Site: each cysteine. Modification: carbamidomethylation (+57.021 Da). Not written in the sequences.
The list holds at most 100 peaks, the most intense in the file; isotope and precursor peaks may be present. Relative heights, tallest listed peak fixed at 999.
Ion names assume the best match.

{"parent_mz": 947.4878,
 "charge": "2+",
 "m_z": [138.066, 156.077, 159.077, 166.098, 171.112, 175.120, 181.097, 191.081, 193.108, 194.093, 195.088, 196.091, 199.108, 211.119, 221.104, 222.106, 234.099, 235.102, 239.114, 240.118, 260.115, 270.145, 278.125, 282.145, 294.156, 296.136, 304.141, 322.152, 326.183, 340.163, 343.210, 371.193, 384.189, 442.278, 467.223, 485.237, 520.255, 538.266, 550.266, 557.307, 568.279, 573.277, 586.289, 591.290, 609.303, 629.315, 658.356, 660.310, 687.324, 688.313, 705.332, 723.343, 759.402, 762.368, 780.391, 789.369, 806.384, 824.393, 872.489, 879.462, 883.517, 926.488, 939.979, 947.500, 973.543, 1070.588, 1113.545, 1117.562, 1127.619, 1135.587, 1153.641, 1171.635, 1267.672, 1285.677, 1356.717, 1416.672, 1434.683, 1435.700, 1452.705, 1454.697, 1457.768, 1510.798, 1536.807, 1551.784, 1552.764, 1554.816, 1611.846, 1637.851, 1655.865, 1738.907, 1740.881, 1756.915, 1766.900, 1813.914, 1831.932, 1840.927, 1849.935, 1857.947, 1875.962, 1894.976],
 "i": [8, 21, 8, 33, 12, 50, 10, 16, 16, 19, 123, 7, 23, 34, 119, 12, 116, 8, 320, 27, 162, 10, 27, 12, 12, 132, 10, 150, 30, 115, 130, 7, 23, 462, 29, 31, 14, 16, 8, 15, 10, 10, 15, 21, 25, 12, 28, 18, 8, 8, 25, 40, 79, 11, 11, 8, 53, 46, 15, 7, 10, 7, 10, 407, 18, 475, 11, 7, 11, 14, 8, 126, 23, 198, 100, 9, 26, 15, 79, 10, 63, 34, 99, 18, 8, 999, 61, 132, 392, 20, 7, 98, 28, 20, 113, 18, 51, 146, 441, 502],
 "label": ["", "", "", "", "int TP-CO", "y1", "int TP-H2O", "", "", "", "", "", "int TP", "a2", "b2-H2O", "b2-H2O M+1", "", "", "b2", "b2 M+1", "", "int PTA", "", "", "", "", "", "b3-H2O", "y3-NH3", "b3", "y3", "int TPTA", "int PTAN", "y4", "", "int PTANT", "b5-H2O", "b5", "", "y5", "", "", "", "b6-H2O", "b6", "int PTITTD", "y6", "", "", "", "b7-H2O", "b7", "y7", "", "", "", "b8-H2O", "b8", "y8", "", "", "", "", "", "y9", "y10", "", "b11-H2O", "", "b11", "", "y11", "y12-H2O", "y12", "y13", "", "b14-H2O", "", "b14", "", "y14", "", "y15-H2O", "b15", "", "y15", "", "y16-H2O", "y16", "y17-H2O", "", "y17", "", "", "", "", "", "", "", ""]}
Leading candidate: HTTPTANTPTITTDVPAR
Match probability: 99%
Could also be: none
Mods: none; Error: +1.0 ppm; Matched intensity: 63%; Bonds covered: 16 of 17; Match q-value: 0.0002; Organism: Streptomyces rimosus; Precursor neutral mass: 1892.961 Da; Order not shown by the fragments: P16-A17

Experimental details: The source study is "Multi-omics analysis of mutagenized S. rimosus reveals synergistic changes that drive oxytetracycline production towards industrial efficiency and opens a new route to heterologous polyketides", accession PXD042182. Source species: Streptomyces rimosus subsp. rimosus. Recorded for this sample: material: cells. The protein sample was treated with trypsin for digestion. The instrument used was Q Exactive HF. Fragment peaks have been charge-reduced to 1+ wherever their charge could be determined.